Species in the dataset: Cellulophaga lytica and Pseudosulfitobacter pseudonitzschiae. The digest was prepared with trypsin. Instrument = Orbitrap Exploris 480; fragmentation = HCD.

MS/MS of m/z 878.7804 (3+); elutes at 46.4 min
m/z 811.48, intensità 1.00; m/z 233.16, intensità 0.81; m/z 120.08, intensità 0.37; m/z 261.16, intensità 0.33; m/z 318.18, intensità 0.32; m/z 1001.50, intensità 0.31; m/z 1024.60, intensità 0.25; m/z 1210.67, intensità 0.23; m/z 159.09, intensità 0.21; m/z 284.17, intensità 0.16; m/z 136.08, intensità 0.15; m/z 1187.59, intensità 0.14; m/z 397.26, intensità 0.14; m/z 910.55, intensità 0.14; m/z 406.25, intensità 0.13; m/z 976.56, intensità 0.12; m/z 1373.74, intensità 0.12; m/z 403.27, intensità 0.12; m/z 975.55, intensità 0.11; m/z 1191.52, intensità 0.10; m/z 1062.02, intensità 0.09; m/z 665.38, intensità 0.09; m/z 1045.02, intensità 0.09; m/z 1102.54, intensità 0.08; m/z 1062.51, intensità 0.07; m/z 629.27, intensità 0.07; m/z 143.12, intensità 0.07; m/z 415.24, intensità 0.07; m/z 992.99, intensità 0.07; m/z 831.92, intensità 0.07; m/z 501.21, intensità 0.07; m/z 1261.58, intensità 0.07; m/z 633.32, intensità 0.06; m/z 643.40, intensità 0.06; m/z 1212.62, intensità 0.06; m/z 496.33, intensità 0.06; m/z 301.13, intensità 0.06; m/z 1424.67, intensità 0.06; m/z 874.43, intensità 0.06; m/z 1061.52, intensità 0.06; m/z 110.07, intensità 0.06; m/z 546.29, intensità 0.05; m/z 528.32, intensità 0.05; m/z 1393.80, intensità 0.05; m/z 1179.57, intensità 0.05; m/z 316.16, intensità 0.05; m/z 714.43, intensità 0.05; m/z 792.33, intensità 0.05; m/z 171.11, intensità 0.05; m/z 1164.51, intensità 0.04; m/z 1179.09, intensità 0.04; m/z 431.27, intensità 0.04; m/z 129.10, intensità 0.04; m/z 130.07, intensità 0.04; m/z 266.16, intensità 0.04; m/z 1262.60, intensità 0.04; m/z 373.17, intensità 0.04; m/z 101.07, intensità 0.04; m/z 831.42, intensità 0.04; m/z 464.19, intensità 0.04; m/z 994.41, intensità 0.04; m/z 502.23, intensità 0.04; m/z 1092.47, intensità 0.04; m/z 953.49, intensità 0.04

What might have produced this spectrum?
  FIGIDSPGSMQQYWNVPAFVLHK (prob. 99%)

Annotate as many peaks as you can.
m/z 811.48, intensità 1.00 y7+; m/z 233.16, intensità 0.81 a2+; m/z 120.08, intensità 0.37 Imm-F; m/z 261.16, intensità 0.33 b2+; m/z 318.18, intensità 0.32 b3+; m/z 1001.50, intensità 0.31 y17++; m/z 1024.60, intensità 0.25 y9+; m/z 1210.67, intensità 0.23 y10+; m/z 159.09, intensità 0.21 Imm-W; m/z 284.17, intensità 0.16 y2+; m/z 136.08, intensità 0.15 Imm-Y; m/z 1187.59, intensità 0.14 y21++; m/z 397.26, intensità 0.14 y3+; m/z 910.55, intensità 0.14 y8+; m/z 406.25, intensità 0.13 y7++; m/z 976.56, intensità 0.12 unassigned; m/z 1373.74, intensità 0.12 y11+; m/z 403.27, intensità 0.12 a4+; m/z 975.55, intensità 0.11 unassigned; m/z 1191.52, intensità 0.10 unassigned; m/z 1062.02, intensità 0.09 unassigned; m/z 665.38, intensità 0.09 internal PAFVLH; m/z 1045.02, intensità 0.09 y18++; m/z 1102.54, intensità 0.08 y19++; m/z 1062.51, intensità 0.07 unassigned; m/z 629.27, intensità 0.07 unassigned; m/z 143.12, intensità 0.07 internal IG-CO; m/z 415.24, intensità 0.07 internal VPAF; m/z 992.99, intensità 0.07 y17-NH3++; m/z 831.92, intensità 0.07 unassigned; m/z 501.21, intensità 0.07 internal PGSMQ; m/z 1261.58, intensità 0.07 b12+; m/z 633.32, intensità 0.06 b6+; m/z 643.40, intensità 0.06 y5+; m/z 1212.62, intensità 0.06 unassigned; m/z 496.33, intensità 0.06 y4+; m/z 301.13, intensità 0.06 unassigned; m/z 1424.67, intensità 0.06 b13+; m/z 874.43, intensità 0.06 b9+; m/z 1061.52, intensità 0.06 unassigned; m/z 110.07, intensità 0.06 Imm-H; m/z 546.29, intensità 0.05 b5+; m/z 528.32, intensità 0.05 internal PAFVL; m/z 1393.80, intensità 0.05 unassigned; m/z 1179.57, intensità 0.05 unassigned; m/z 316.16, intensità 0.05 internal PAF; m/z 714.43, intensità 0.05 y6+; m/z 792.33, intensità 0.05 unassigned; m/z 171.11, intensità 0.05 internal IG; m/z 1164.51, intensità 0.04 unassigned; m/z 1179.09, intensità 0.04 y21-NH3++; m/z 431.27, intensità 0.04 b4+; m/z 129.10, intensità 0.04 y1-H2O+; m/z 130.07, intensità 0.04 unassigned; m/z 266.16, intensità 0.04 y2-H2O+; m/z 1262.60, intensità 0.04 unassigned; m/z 373.17, intensità 0.04 unassigned; m/z 101.07, intensità 0.04 Imm-Q; m/z 831.42, intensità 0.04 unassigned; m/z 464.19, intensità 0.04 internal YWN; m/z 994.41, intensità 0.04 unassigned; m/z 502.23, intensità 0.04 unassigned; m/z 1092.47, intensità 0.04 unassigned; m/z 953.49, intensità 0.04 unassigned

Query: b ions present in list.
b2, b3, b4, b5, b6, b9, b12 and b13.